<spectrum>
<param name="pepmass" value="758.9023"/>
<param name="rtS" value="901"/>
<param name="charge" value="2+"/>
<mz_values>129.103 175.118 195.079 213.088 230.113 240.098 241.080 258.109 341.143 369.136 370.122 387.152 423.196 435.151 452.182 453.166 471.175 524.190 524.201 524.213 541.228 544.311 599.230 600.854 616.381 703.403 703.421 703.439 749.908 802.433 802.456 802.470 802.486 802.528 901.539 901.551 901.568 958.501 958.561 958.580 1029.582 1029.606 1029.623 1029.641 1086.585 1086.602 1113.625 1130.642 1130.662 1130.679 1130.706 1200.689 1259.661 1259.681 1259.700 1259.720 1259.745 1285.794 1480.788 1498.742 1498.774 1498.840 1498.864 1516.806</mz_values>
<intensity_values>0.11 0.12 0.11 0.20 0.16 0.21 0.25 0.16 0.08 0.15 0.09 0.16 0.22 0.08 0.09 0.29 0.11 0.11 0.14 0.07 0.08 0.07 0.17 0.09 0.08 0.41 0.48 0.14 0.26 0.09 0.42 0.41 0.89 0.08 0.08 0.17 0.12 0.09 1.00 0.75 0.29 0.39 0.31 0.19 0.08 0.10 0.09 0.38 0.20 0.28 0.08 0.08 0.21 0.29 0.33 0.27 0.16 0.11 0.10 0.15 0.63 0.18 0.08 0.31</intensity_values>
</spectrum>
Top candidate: QEETAGVVSTNLIR (99%)
Formula: C63H109N19O24
Monoisotopic mass: 1515.7893 Da
Mass error: +0.5 ppm
Matched intensity: 41%
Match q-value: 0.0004
Protein match: HLA class II histocompatibility antigen, DP beta 1 chain (HLA-DPB1, P04440)
Observed mass: 1515.790 Da
Residues the ladder does not order: Q1-E2, T10-I13
What each peak is: y1 175.118, a2 230.113, b2-H2O 240.098, b2-NH3 241.080, b2 258.109, b3-H2O 369.136, b3-NH3 370.122, b3 387.152, b4-NH3 471.175, b5-H2O 541.228, b6-NH3 599.230, y5 616.381, y6 703.403, precursor-H2O²⁺ 749.908, y7 802.486, y8 901.551, y9 958.561, y10 1029.606, y11-NH3 1113.625, y11 1130.662, y12 1259.700, precursor 1516.806

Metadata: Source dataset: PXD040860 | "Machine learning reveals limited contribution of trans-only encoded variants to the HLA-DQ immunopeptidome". Organism: Homo sapiens. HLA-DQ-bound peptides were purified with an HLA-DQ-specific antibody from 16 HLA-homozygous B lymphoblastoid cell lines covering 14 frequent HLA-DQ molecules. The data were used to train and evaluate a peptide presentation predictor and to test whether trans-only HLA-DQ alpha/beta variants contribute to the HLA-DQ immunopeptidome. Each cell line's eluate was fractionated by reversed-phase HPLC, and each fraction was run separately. Recorded for this sample: run type: fraction series; strain: IHW09090; material: HLA-homozygous B lymphoblastoid cells; medium: RPMI with 15% fetal bovine serum and sodium pyruvate; extract: HLA-DQ-bound peptides (SPVL3 antibody affinity eluate); fraction: RP-HPLC fraction 20. There was no protease digestion in this experiment. Mass spectrometer: TripleTOF 5600.